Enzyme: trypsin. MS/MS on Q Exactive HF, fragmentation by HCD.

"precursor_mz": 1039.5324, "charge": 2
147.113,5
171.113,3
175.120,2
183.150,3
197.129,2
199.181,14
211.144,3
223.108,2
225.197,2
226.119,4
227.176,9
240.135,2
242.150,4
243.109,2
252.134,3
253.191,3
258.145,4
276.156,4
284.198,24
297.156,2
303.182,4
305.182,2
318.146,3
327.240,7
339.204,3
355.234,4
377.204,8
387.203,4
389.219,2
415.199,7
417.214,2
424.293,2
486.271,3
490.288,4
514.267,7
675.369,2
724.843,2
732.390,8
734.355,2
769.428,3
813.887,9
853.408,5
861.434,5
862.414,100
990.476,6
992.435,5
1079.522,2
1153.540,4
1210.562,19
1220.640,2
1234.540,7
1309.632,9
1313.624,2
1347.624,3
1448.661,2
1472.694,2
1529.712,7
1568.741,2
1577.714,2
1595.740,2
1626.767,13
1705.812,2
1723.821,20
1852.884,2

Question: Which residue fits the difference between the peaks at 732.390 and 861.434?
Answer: Subtraction gives 129.044, which matches the residue mass of glutamate (E) (129.043).

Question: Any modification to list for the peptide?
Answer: No modifications to list.

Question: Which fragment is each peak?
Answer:
  147.113 y1 +K
  276.156 y2 +E
  377.204 y3 +T
  490.288 y4 +L
  675.369 y6 +GQ
  732.390 y7 +G
  861.434 y8 +E
  990.476 y9 +E
  1153.540 y10 +Y
  1210.562 y11 +G
  1309.632 y12 +V
  1472.694 y13 +Y
  1529.712 y14 +G
  1626.767 y15 +P
  813.887 y15++
  1723.821 y16 +P
  862.414 y16++
  227.176 b2 +LI
  284.198 b3 +G
  355.234 b4 +A
  769.428 b8
  258.145 y2-H2O
  1705.812 y16-H2O
  853.408 y16-H2O++
  199.181 a2
  327.240 a4
  171.113 int IG
  226.119 int GAP
  242.150 int QL
  243.109 int GGQ
  252.134 int PPG
  318.146 int PGY
  339.204 int IGAP
  415.199 int PPGY
  417.214 int PGYV
  514.267 int PPGYV

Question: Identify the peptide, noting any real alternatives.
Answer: LIGAPPGYVGYEEGGQLTEK (0.99)